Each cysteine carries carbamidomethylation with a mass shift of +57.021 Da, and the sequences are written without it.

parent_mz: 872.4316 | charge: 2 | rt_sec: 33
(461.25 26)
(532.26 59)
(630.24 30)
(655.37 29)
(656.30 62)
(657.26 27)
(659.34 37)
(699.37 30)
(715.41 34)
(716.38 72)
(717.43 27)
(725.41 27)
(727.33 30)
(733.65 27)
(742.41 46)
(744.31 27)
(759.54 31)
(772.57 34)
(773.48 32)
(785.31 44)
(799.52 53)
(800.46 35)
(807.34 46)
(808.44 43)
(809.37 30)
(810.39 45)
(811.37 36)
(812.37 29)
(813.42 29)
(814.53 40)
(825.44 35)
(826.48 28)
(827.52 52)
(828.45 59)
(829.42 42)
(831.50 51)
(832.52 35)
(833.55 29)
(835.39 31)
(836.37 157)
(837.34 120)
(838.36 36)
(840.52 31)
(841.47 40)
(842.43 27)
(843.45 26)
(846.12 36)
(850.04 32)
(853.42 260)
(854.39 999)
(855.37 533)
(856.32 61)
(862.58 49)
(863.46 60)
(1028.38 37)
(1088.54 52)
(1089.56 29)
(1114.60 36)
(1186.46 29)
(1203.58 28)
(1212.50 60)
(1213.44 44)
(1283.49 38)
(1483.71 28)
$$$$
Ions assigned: none
Sequence: none found
Measured neutral mass: 1742.849 Da

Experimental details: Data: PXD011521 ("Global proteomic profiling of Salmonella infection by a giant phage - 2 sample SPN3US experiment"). Cleavage enzyme: trypsin. Spectra were acquired on LTQ Orbitrap Velos. Low-resolution MS/MS; allow 0.5 m/z on fragment masses.